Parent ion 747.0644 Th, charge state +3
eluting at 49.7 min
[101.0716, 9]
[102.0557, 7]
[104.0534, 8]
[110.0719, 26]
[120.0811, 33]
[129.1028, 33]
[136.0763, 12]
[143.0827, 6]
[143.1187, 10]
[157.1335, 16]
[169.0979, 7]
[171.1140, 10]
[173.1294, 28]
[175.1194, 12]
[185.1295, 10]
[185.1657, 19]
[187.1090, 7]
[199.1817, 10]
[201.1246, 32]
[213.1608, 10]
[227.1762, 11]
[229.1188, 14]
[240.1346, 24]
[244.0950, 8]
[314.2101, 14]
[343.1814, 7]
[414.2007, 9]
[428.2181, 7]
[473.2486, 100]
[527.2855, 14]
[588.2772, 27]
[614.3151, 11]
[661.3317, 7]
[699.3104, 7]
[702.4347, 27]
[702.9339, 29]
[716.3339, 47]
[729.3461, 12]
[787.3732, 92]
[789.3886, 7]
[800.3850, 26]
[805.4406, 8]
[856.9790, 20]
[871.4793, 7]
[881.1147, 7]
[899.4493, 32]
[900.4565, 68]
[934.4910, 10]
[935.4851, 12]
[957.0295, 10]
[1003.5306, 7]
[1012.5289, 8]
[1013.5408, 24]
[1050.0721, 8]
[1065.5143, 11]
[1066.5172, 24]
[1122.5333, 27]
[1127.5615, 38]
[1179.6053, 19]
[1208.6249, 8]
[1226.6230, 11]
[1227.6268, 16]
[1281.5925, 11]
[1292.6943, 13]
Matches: {"VADQISDAVLDVLLAQDPNSR": "99%"}
Modifications: none | Share of listed intensity explained: 63% | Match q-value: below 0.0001 | Protein match: S-adenosylmethionine synthase (metK, Q729A3) | Protein positions: 23-43 | Species: Nitratidesulfovibrio vulgaris
Fragment assignments: {"y1": 175.1194, "y4": 473.2486, "y5": 588.2772, "y6": 716.3339, "y7": 787.3732, "y8": 900.4565, "y9": 1013.5408, "y11": 1227.6268, "b2": 171.1140, "b4": 414.2007, "b5": 527.2855, "b6": 614.3151, "b7": 729.3461, "b8": 800.3850, "b9": 899.4493, "b10": 1012.5289, "b11": 1127.5615, "b12": 1226.6230, "y6-NH3": 699.3104, "b12-H2O": 1208.6249, "a2": 143.1187, "int(LA-CO)": 157.1335, "int(IS-CO)": 173.1294, "int(LA)": 185.1295, "int(VL-CO)": 185.1657, "int(LL-CO)": 199.1817, "int(IS)": 201.1246, "int(VL)": 213.1608, "int(LL)": 227.1762, "int(LD)": 229.1188, "int(DQ)": 244.0950, "int(ADQI)": 428.2181, "Q immonium": 101.0716}

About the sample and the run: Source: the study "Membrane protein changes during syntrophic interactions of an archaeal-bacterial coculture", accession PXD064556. Species in the dataset: Nitratidesulfovibrio vulgaris str. Hildenborough and Methanococcus maripaludis S2. Recorded for this sample: material: whole cells; medium: CCMA medium, anaerobic, 37 °C; time: stationary phase. Peptides were produced with trypsin as the protease. Mass spectrometer Orbitrap Exploris 480, fragmentation HCD.